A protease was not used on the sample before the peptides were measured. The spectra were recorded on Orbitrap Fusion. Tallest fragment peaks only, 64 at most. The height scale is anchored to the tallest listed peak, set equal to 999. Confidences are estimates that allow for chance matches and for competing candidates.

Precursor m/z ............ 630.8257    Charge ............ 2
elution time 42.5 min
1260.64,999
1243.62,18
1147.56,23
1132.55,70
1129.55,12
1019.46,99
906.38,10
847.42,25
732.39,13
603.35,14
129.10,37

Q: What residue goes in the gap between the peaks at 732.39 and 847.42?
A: The gap comes to 115.03. The residue that fits is aspartate (D), residue mass 115.03.

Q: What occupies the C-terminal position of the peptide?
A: Leucine or isoleucine, i.e. L/I.

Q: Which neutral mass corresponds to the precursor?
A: 1259.637 Da, where the mass equals 2 times (m/z − 1.00728).

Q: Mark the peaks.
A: y5 603.35; y6 732.39; y7 847.42; y9 1019.46; b10 1129.55; y10 1132.55; parent 1260.64

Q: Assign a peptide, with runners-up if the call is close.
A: KLGDDEVRTDL - 99%

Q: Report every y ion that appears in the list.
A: y5, y6, y7, y9 and y10.

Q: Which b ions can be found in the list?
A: b10.